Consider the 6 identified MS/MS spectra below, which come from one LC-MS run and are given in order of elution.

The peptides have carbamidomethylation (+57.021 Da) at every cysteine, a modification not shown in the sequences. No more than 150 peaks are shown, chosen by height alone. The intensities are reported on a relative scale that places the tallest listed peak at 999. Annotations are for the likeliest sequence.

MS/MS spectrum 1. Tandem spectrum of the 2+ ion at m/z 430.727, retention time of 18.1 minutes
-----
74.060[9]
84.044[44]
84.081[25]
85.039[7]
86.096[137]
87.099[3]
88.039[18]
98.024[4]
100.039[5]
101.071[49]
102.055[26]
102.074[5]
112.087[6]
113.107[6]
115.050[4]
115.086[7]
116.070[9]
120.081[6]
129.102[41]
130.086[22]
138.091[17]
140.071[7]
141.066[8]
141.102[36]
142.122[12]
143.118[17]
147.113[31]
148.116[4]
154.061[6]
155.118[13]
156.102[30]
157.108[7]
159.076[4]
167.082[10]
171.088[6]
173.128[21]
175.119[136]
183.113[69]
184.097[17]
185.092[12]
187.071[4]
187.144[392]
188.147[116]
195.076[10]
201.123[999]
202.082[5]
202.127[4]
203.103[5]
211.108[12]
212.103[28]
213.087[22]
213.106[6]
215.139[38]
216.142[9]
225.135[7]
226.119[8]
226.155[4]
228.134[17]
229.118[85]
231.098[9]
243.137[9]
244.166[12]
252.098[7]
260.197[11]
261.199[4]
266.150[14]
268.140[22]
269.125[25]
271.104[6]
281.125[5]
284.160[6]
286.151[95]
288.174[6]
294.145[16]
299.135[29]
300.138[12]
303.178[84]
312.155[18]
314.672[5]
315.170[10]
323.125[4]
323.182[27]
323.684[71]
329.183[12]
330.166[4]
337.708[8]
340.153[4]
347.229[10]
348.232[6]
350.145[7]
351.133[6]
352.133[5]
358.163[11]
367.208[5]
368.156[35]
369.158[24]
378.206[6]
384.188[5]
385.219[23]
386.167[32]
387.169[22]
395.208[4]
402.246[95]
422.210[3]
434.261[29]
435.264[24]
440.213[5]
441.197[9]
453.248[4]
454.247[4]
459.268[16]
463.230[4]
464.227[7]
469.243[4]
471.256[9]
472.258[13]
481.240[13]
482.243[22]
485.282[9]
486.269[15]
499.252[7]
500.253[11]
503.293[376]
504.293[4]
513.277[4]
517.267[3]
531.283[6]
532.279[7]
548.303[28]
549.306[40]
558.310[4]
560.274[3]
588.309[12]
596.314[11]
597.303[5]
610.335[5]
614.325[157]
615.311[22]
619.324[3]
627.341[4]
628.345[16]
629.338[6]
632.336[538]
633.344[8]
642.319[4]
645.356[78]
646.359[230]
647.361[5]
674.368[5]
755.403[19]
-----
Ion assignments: [(201.123, "a2"), (632.336, "y5"), (503.293, "y4"), (614.325, "y5-H2O"), (86.096, "imm. L/I"), (175.119, "y1"), (286.151, "y2-NH3"), (402.246, "y3"), (229.118, "b2"), (303.178, "y2"), (101.071, "imm. Q"), (84.044, "imm. E-H2O"), (102.055, "imm. E"), (385.219, "y3-NH3"), (615.311, "y5-NH3"), (213.087, "int ET-H2O"), (88.039, "a1"), (228.134, "int VQ"), (486.269, "y4-NH3"), (329.183, "int TVQ"), (211.108, "b2-H2O"), (358.163, "b3"), (441.197, "b4-H2O"), (231.098, "int ET"), (485.282, "y4-H2O"), (74.060, "imm. T"), (633.344, "y5 isotope"), (157.108, "y1-H2O"), (112.087, "imm. R-NH3"), (102.074, "imm. Q isotope"), (203.103, "int ET-CO"), (340.153, "b3-H2O"), (330.166, "a3"), (504.293, "y4 isotope"), (202.127, "a2 isotope"), (422.210, "p-NH3 2+"), (87.099, "imm. L/I isotope")]
Ranking:
1) DLETVQR - 0.99
Another precursor seems to contribute: TLPNSSIK/2 at m/z 430.25, with y1 147.113, b2 215.139, y2 260.197, y3 347.229, y4 434.261, y5 548.303, y6 645.356

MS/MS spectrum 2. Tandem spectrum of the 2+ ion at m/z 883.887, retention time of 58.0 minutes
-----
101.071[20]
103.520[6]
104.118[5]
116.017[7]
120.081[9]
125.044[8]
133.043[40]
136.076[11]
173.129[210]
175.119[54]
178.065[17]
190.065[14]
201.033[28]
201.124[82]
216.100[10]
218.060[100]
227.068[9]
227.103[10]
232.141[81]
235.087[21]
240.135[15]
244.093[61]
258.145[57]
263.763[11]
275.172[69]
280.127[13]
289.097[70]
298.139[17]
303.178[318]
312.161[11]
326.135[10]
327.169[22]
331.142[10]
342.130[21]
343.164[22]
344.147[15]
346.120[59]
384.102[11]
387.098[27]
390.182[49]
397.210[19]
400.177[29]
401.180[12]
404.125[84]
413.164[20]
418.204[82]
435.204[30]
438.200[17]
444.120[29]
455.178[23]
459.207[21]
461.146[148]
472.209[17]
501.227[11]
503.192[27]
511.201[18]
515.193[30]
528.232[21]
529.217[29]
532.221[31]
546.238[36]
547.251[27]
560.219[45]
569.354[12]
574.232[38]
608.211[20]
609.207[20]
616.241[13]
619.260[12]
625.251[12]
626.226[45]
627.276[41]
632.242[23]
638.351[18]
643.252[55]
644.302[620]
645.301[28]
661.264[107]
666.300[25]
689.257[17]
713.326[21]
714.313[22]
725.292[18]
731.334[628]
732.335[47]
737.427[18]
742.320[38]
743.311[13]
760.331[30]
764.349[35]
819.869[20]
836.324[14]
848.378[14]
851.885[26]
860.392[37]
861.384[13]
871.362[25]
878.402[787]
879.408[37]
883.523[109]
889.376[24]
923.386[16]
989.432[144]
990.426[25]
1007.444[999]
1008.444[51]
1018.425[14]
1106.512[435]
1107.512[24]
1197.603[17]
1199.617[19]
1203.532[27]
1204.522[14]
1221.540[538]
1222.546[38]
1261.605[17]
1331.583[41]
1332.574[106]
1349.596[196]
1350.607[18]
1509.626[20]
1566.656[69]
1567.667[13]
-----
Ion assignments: [(1007.444, "y9"), (878.402, "y8"), (731.334, "y7"), (644.302, "y6"), (1221.540, "y11"), (1106.512, "y10"), (303.178, "y3"), (173.129, "a2"), (1349.596, "y12"), (461.146, "int GCQD"), (989.432, "y9-H2O"), (661.264, "b6"), (1332.574, "y12-NH3"), (218.060, "int GC"), (404.125, "int CQD"), (418.204, "y4"), (201.124, "b2"), (232.141, "y2"), (289.097, "int CQ"), (1566.656, "y14"), (244.093, "int QD"), (346.120, "int GCQ"), (258.145, "b3"), (643.252, "b6-H2O"), (175.119, "y1"), (1008.444, "y9 isotope"), (732.335, "a7"), (627.276, "y6-NH3"), (133.043, "imm. C(cam)"), (1222.546, "y11 isotope"), (742.320, "b7-H2O"), (860.392, "y8-H2O"), (879.408, "y8 isotope"), (546.238, "b5"), (760.331, "b7"), (645.301, "y6 isotope"), (1203.532, "y11-H2O"), (503.192, "int CQDV"), (547.251, "y5"), (666.300, "y12-H2O 2+"), (871.362, "b8-H2O"), (1107.512, "y10 isotope"), (889.376, "b8"), (714.313, "y7-NH3"), (343.164, "int QDV"), (342.130, "int PED"), (713.326, "y7-H2O"), (1509.626, "y13"), (101.071, "imm. Q"), (1350.607, "y12 isotope"), (344.147, "int DVE"), (240.135, "b3-H2O"), (190.065, "int GC-CO"), (1018.425, "b9-H2O"), (743.311, "b7-NH3"), (861.384, "a8"), (1567.667, "y14 isotope"), (326.135, "int DVE-H2O"), (216.100, "int QD-CO"), (331.142, "int LGC"), (227.103, "int PE"), (120.081, "imm. F")]
Ranking:
1) SLGCQDVEFSPEDAGR - 0.99

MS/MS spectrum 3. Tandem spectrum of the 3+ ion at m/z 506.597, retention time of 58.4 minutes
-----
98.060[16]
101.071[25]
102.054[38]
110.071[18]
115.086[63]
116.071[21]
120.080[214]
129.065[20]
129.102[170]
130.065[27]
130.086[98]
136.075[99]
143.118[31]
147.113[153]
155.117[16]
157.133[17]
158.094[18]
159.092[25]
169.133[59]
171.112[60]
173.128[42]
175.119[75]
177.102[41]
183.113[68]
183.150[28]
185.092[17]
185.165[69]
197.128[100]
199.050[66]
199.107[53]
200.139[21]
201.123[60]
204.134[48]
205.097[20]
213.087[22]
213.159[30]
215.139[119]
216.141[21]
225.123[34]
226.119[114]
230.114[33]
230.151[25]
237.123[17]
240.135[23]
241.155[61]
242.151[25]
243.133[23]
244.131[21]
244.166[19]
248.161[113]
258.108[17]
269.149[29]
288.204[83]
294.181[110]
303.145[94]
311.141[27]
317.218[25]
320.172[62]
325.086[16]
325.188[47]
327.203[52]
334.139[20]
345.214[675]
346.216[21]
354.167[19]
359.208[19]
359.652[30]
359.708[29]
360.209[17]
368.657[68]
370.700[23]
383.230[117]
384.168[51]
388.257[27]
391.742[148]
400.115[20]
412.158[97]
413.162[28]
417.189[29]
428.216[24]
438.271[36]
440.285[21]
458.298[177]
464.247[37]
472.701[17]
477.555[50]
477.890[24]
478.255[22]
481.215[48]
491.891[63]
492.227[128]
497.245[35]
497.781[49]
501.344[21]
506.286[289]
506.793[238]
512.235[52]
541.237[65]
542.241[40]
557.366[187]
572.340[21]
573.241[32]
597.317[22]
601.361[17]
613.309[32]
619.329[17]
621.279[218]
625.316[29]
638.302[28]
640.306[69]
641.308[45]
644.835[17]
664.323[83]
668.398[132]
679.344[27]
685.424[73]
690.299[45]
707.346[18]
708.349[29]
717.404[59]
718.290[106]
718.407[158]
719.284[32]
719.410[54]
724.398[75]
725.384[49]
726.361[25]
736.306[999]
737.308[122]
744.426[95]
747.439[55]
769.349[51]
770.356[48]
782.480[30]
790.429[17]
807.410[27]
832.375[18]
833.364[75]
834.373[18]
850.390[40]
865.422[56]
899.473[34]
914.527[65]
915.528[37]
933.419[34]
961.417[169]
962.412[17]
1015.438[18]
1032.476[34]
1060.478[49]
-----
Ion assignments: [(736.306, "b5"), (345.214, "y3"), (621.279, "b4"), (557.366, "y5"), (458.298, "y4"), (129.102, "y1-H2O"), (961.417, "b7"), (147.113, "y1"), (391.742, "y7 2+"), (668.398, "y6-NH3"), (737.308, "b5 isotope"), (383.230, "y7-NH3 2+"), (226.119, "int PQ"), (248.161, "y2"), (718.290, "b5-H2O"), (136.075, "imm. Y"), (130.086, "y1-NH3"), (303.145, "b2-NH3"), (833.364, "b6"), (685.424, "y6"), (185.165, "int VI-CO"), (368.657, "b5 2+"), (320.172, "b2"), (171.112, "int PT-CO"), (199.107, "int PT"), (327.203, "y3-H2O"), (1060.478, "b8"), (481.215, "b7 2+"), (325.188, "int PQV"), (438.271, "int PQVI"), (933.419, "a7"), (573.241, "int RWDD"), (719.284, "b5-NH3"), (213.159, "int VI"), (782.480, "y7"), (359.652, "b5-H2O 2+"), (311.141, "b4 2+"), (159.092, "imm. W"), (230.151, "y2-H2O"), (101.071, "imm. Q"), (213.087, "int DP"), (478.255, "a3"), (440.285, "y4-H2O"), (346.216, "y3 isotope"), (116.071, "y2-NH3 2+"), (834.373, "b6 isotope"), (185.092, "int DP-CO"), (962.412, "b7 isotope"), (472.701, "b7-NH3 2+")]
Ranking:
1) YRWDDPQVIPTK - 0.99

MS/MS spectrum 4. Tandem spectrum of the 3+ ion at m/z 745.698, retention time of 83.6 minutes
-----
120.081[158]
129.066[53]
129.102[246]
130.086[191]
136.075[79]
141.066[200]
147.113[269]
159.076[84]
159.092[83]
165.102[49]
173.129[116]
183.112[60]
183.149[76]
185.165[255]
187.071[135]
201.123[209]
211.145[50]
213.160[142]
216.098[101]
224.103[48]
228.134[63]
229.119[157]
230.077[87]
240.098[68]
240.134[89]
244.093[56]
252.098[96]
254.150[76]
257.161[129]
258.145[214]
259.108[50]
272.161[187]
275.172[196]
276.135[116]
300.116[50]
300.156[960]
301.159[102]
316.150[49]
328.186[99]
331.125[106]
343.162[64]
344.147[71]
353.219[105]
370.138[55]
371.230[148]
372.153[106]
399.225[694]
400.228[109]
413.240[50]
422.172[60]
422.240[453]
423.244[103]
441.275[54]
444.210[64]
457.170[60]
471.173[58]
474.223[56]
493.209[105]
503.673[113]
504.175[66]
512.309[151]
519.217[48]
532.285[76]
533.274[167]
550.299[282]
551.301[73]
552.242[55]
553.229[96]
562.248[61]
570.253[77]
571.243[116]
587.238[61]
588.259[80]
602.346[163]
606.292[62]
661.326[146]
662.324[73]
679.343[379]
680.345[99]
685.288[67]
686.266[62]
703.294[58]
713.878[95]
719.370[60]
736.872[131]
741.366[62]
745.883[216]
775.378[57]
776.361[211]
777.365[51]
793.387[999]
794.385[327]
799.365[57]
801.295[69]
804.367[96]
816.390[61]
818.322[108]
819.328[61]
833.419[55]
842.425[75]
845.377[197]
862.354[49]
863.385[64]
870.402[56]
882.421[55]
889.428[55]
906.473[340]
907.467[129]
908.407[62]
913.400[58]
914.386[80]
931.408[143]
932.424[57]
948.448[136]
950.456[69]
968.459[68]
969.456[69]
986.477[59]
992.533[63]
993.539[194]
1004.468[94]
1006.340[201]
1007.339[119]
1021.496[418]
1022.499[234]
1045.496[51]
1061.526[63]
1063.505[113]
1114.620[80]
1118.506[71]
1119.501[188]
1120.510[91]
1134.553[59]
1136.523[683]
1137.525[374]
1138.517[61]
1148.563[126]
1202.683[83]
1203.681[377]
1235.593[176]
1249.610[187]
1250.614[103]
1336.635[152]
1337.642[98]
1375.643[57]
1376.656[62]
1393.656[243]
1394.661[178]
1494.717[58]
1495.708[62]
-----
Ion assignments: [(793.387, "y6"), (300.156, "b3"), (399.225, "b4"), (1136.523, "y9"), (422.240, "y3"), (1021.496, "y8"), (679.343, "y5"), (1137.525, "y9 isotope"), (906.473, "y7"), (794.385, "y6 isotope"), (550.299, "y4"), (147.113, "y1"), (185.165, "int IV-CO"), (129.102, "y1-H2O"), (1393.656, "y12"), (1022.499, "y8 isotope"), (258.145, "y2-NH3"), (776.361, "y6-NH3"), (201.123, "int SL"), (275.172, "y2"), (130.086, "y1-NH3"), (1119.501, "y9-NH3"), (272.161, "a3"), (1249.610, "y10"), (1394.661, "y12 isotope"), (533.274, "y4-NH3"), (120.081, "imm. F"), (229.119, "int DI"), (1336.635, "y11"), (512.309, "b5"), (371.230, "a4"), (661.326, "y5-H2O"), (213.160, "int IV"), (187.071, "b2"), (257.161, "y2-H2O"), (173.129, "int SL-CO"), (276.135, "int QF"), (400.228, "b4 isotope"), (331.125, "int DNT"), (372.153, "int NEQ"), (423.244, "y3 isotope"), (1250.614, "y10 isotope"), (301.159, "b3 isotope"), (216.098, "int NT"), (328.186, "int DIV"), (680.345, "y5 isotope"), (1337.642, "y11 isotope"), (1004.468, "y8-NH3"), (1120.510, "y9-NH3 isotope"), (230.077, "int DN"), (159.076, "a2"), (532.285, "y4-H2O"), (842.425, "b8"), (662.324, "y5-H2O isotope"), (551.301, "y4 isotope"), (1118.506, "y9-H2O"), (344.147, "int LDD"), (969.456, "b10-NH3"), (343.162, "int IDN"), (444.210, "int IDNT"), (228.134, "int LN"), (1495.708, "y13 isotope"), (1376.656, "y12-H2O isotope"), (183.112, "int SL-H2O"), (986.477, "b10"), (1494.717, "y13"), (775.378, "y6-H2O"), (1375.643, "y12-H2O"), (244.093, "int NE"), (882.421, "b9-NH3"), (441.275, "int DIVI"), (777.365, "y6-NH3 isotope"), (316.150, "int SLD"), (519.217, "int NEQF")]
Ranking:
1) ADIVIDNTGSLDDLNEQFQK - 0.99

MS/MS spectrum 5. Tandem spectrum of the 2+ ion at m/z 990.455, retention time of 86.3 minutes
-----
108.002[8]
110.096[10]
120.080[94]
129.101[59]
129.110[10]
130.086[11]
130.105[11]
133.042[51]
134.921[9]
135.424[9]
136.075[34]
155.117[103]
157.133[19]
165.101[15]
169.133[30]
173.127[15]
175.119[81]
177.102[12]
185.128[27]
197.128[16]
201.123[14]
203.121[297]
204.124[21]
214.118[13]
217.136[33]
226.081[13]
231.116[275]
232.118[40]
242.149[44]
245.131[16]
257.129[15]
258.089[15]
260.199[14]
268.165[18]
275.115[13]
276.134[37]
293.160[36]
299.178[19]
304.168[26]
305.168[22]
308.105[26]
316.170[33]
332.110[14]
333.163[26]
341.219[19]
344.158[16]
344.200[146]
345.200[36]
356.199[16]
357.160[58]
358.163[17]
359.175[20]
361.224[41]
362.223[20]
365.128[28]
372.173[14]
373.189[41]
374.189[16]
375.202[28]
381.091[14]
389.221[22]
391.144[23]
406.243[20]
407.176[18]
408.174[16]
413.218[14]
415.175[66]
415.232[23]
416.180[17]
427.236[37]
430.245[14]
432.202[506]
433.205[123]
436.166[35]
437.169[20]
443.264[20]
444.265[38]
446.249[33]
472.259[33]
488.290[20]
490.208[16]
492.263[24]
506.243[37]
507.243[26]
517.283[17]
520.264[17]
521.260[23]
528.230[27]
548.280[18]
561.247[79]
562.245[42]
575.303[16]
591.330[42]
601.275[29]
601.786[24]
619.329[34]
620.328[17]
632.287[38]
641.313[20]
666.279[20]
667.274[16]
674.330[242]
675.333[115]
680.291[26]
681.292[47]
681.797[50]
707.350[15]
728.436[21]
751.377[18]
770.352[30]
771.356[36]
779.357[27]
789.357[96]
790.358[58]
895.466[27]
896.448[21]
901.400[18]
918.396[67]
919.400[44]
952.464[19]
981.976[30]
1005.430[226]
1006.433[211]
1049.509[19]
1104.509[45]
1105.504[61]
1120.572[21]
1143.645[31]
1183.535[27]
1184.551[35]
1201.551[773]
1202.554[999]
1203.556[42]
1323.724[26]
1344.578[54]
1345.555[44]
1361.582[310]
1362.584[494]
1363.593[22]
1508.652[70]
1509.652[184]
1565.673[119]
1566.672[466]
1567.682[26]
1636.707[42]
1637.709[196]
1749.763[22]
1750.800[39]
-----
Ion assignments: [(1202.554, "y10 isotope"), (1201.551, "y10"), (432.202, "y3"), (1362.584, "y11 isotope"), (1361.582, "y11"), (203.121, "a2"), (231.116, "b2"), (674.330, "y5"), (1005.430, "y8"), (1006.433, "y8 isotope"), (344.200, "b3"), (433.205, "y3 isotope"), (1565.673, "y13"), (675.333, "y5 isotope"), (789.357, "y6"), (120.080, "imm. F"), (175.119, "y1"), (561.247, "y4"), (1508.652, "y12"), (918.396, "y7"), (415.175, "y3-NH3"), (1105.504, "y9 isotope"), (357.160, "int CPV"), (790.358, "y6 isotope"), (133.042, "imm. C(cam)"), (681.797, "y11 2+ isotope"), (681.292, "y11 2+"), (1104.509, "y9"), (242.149, "int LAG"), (919.400, "y7 isotope"), (1636.707, "y14"), (591.330, "a6"), (1203.556, "y10 2nd isotope"), (562.245, "y4 isotope"), (373.189, "int MLAG"), (232.118, "b2 isotope"), (444.265, "a5"), (276.134, "int AGF"), (436.166, "int AGFC"), (619.329, "b6"), (316.170, "int MLA"), (217.136, "int ML-CO"), (472.259, "b5"), (169.133, "int PV-CO"), (601.275, "y10 2+"), (365.128, "int GFC"), (1183.535, "y10-H2O"), (185.128, "int LA"), (779.357, "b7"), (528.230, "int PVSED"), (308.105, "int FC"), (415.232, "b4"), (389.221, "int LAGF"), (1363.593, "y11 2nd isotope"), (204.124, "a2 isotope"), (437.169, "int AGFC isotope"), (641.313, "int PVSEDL"), (157.133, "int LA-CO"), (416.180, "y3-NH3 isotope"), (620.328, "b6 isotope"), (358.163, "int EDL"), (245.131, "int ML"), (197.128, "int PV"), (258.089, "int CP"), (332.110, "int SED")]
Ranking:
1) VMLAGFCPVSEDLEPCR - 0.99

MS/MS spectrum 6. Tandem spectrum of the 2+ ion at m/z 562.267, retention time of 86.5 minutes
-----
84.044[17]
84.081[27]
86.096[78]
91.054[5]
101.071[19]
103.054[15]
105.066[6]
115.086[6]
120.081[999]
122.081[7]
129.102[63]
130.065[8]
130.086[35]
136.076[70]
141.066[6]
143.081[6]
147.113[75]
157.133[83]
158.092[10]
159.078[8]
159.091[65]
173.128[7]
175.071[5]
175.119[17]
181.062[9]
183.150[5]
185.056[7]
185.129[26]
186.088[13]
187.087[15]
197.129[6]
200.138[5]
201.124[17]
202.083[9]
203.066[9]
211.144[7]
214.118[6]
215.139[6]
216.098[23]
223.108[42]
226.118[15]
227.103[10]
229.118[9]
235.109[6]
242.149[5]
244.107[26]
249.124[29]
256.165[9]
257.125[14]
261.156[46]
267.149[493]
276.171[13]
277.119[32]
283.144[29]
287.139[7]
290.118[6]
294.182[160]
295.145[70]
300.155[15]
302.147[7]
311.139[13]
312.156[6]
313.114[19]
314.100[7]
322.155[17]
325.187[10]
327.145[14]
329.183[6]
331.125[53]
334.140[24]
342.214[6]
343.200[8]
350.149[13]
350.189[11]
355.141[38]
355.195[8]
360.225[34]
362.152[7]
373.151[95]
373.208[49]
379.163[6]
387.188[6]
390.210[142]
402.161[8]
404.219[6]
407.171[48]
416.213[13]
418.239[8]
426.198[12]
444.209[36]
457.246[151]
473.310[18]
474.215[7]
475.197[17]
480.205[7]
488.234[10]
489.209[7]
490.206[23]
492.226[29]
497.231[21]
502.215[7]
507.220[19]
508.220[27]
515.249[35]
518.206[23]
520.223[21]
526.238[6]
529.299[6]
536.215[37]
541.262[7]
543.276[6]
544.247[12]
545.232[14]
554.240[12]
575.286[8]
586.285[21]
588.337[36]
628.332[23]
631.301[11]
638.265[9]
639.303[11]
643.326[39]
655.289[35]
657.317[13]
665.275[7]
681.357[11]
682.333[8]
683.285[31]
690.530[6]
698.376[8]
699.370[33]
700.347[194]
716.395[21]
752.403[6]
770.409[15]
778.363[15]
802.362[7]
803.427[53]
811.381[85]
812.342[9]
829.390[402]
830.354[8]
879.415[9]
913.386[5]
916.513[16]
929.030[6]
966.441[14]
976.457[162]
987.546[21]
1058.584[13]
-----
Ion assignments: [(120.081, "imm. F"), (267.149, "a2"), (829.390, "y6"), (700.347, "y5"), (976.457, "y7"), (294.182, "y2"), (457.246, "y3"), (373.151, "int EGW"), (811.381, "y6-H2O"), (147.113, "y1"), (136.076, "imm. Y"), (295.145, "b2"), (159.091, "imm. W"), (129.102, "y1-H2O"), (407.171, "int GWY"), (643.326, "y4"), (355.141, "int EGW-H2O"), (536.215, "int EGWY"), (130.086, "y1-NH3"), (277.119, "int FE"), (249.124, "int FE-CO"), (283.144, "int YF-CO"), (84.081, "imm. K-NH3"), (244.107, "int GW"), (334.140, "int FEG"), (520.223, "int FEGW"), (322.155, "int WY-CO"), (84.044, "imm. E-H2O"), (311.139, "int YF"), (350.149, "int WY"), (276.171, "y2-H2O"), (554.240, "int GWYF"), (812.342, "b6-H2O"), (830.354, "b6"), (802.362, "a6")]
Ranking:
1) FFEGWYFK - 0.99
Another precursor seems to contribute: ALDSQIAALSQDIVNK/3 at m/z 562.64, with b2 185.129, y2 261.156, b3 300.155, y3 360.225, b4 387.188, y4 473.310, b5 515.249, y5 588.337, b6 628.332, b7 699.370, y6 716.395, b8 770.409, y7 803.427, y8 916.513, y9 987.546, y10 1058.584

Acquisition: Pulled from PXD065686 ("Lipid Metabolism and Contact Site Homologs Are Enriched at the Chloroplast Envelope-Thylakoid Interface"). The sample was sourced from Lathyrus oleraceus. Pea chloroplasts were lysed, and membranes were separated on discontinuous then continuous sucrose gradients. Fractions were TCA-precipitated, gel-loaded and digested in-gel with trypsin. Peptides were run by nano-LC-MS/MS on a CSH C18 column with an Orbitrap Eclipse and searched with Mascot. Recorded for this sample: material: chloroplast membrane fraction; extract: sucrose gradient membrane fraction, in-gel tryptic digest. For digestion, trypsin was used. Instrument | Orbitrap Eclipse.